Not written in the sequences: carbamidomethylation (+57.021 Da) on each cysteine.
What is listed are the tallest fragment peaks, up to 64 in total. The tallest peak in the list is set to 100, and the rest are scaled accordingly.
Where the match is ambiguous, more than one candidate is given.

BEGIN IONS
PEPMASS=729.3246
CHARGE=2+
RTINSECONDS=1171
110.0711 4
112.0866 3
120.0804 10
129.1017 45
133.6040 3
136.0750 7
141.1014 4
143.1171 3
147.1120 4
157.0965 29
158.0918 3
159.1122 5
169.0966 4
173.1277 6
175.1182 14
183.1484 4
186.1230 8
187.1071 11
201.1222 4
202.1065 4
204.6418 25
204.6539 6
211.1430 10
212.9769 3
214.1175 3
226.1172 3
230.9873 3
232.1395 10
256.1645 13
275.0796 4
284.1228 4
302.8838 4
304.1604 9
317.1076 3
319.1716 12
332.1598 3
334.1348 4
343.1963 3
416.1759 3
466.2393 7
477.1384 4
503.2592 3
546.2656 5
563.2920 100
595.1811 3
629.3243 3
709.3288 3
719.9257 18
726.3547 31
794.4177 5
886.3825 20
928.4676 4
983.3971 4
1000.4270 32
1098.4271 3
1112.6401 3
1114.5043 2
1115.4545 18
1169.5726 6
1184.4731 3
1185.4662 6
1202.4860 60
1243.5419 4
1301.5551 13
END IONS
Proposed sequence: GVVSDNCYPFSGR
Reliability: confident
Runners-up: none in contention
Mods: only the fixed ones | Calculated mass: 1456.6405 Da | Explained intensity: 74% | Protein: Tubulointerstitial nephritis antigen-like (Tinagl1, Q99JR5) | Position in protein: 285-297 | Neutral mass: 1456.635 Da | Residues the ladder does not order: G1-V2
Marked peaks: y1 = 175.1182 | y2 = 232.1395 | y3 = 319.1716 | y4 = 466.2393 | y5 = 563.2920 | y6 = 726.3547 | y7 = 886.3825 | y8 = 1000.4270 | y9 = 1115.4545 | y10 = 1202.4860 | y11 = 1301.5551 | b2 = 157.0965 | b3 = 256.1645 | b4 = 343.1963 | y1-17 = 158.0918 | y5-17 = 546.2656 | y6-17 = 709.3288 | y8-17 = 983.3971 | y9-17 = 1098.4271 | y10-18 = 1184.4731 | y10-17 = 1185.4662 | a2 = 129.1017 | internal VS-28 = 159.1122 | internal VS-18 = 169.0966 | internal VS = 187.1071 | internal NC = 275.0796 | internal SDN = 317.1076 | internal PFS = 332.1598 | internal VSDN = 416.1759 | internal SDNC = 477.1384 | Imm-R-17 = 112.0866 | Imm-F = 120.0804 | Imm-Y = 136.0750

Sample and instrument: The sample comes from Mus musculus. Sample details: treatment: anti-DBT antibody pull-down. Digestion enzyme: trypsin. How were the spectra acquired? On Q Exactive, using HCD.